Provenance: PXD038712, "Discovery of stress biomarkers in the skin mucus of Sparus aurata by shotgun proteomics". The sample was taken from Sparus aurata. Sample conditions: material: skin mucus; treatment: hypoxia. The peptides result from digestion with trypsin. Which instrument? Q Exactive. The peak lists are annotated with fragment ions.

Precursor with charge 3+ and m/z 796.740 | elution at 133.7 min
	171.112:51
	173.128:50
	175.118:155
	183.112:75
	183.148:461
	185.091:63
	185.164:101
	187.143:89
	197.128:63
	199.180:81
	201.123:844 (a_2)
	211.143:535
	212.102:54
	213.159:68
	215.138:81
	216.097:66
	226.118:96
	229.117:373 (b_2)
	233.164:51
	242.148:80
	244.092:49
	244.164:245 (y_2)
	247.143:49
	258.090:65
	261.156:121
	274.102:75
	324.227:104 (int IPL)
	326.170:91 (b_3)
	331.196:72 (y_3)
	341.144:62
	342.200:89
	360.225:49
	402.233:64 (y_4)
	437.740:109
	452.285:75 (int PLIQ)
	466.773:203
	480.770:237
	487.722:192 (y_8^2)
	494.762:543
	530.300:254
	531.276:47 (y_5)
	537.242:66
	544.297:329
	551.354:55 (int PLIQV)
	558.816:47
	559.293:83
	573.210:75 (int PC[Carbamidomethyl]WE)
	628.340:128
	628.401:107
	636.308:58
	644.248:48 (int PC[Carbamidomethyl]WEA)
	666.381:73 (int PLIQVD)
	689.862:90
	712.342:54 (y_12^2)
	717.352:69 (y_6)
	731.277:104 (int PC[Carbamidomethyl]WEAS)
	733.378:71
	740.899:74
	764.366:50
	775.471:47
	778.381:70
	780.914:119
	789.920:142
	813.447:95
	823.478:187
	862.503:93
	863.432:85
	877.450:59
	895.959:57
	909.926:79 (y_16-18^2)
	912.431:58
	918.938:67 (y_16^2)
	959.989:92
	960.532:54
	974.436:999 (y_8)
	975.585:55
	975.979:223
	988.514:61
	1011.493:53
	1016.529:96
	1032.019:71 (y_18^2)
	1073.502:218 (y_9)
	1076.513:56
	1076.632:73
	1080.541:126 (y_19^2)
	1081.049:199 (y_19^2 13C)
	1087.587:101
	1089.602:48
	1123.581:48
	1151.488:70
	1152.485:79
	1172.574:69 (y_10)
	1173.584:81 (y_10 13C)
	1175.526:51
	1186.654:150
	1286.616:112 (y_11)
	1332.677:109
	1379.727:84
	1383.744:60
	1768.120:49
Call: DIPLIQVDAHNVVPC[Carbamidomethyl]WEASPK
Chance of being right: 99%
Modified residues: carbamidomethylation on C15 | Chemical formula: C107H166N28O32S | Calculated monoisotopic mass: 2387.1944 Da | Share of listed intensity explained: 37% | Backbone bonds with an ion: 13 of 20 | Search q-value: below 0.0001 | Precursor neutral mass: 2387.198 Da